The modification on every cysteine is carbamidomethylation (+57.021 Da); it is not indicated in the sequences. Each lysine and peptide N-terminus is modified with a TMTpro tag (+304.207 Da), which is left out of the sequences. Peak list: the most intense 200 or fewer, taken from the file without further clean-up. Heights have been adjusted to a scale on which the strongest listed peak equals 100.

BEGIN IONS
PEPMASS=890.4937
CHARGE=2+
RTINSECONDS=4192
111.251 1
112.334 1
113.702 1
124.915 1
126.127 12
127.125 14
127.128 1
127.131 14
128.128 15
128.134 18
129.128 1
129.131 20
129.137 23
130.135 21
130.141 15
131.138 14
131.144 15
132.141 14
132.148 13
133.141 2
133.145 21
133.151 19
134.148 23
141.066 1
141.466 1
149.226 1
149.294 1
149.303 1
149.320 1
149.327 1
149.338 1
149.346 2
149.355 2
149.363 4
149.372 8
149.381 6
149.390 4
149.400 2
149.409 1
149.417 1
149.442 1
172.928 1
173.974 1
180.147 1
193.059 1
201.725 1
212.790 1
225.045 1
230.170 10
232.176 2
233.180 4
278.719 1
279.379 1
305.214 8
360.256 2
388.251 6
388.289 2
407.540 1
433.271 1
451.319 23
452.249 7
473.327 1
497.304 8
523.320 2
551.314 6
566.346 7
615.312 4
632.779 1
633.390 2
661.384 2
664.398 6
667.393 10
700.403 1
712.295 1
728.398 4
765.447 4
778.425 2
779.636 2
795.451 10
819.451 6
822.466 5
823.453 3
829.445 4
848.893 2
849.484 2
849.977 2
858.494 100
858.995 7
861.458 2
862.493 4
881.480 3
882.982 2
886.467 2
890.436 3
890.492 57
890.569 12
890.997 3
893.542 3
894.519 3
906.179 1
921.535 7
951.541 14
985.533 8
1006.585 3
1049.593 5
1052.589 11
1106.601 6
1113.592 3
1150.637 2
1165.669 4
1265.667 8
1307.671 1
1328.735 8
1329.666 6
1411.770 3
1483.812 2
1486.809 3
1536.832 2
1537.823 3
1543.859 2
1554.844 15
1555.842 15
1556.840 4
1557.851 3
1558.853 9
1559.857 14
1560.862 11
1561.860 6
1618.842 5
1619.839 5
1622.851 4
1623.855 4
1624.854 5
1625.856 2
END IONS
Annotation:
451.319	y1 +K
566.346	y2 +D
667.393	y3 +T
795.451	y4 +Q
894.519	y5 +V
951.541	y6 +G
1052.589	y7 +T
1165.669	y8 +L
1328.735	y9 +Y
452.249	b1 +M[+15.9949]
615.312	b2 +Y
728.398	b3 +L
829.445	b4 +T
886.467	b5 +G
985.533	b6 +V
1113.592	b7 +Q
1329.666	b9 +TD
778.425	y4-NH3
551.314	b2-CH4SO
664.398	b3-CH4SO
765.447	b4-CH4SO
822.466	b5-CH4SO
921.535	b6-CH4SO
1049.593	b7-CH4SO
1150.637	b8-CH4SO
1265.667	b9-CH4SO
700.403	a3
858.494	parent-CH4SO^2
881.480	parent-H2O^2
890.492	parent^2
305.214	tag ion
126.127	reporter ion
127.125	reporter ion
127.128	reporter ion
127.131	reporter ion
128.128	reporter ion
128.134	reporter ion
129.128	reporter ion
129.131	reporter ion
129.137	reporter ion
130.135	reporter ion
130.141	reporter ion
131.138	reporter ion
131.144	reporter ion
132.141	reporter ion
132.148	reporter ion
133.141	reporter ion
133.145	reporter ion
133.151	reporter ion
134.148	reporter ion
858.995	parent-CH4SO^2 iso1
890.997	parent^2 iso1
Match: M[+15.9949]YLTGVQTDK (0.99)
Modifications: oxidation on M1
Monoisotopic mass: 1778.9734 Da
Protein match: Integrin alpha-2 (ITGA2, P17301)
Location: 1004-1013
Observed mass: 1778.973 Da
Termini: one end was not made by the enzyme
Residues the ladder does not order: none

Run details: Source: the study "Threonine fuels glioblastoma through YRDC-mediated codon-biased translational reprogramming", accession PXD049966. Biological source: Homo sapiens. Conditions of this sample: strain: GSC456; material: glioblastoma stem cells; health: glioblastoma; fraction: 04. Enzyme used for proteolysis: trypsin. Mass spectrometer Orbitrap Fusion Lumos, fragmentation HCD.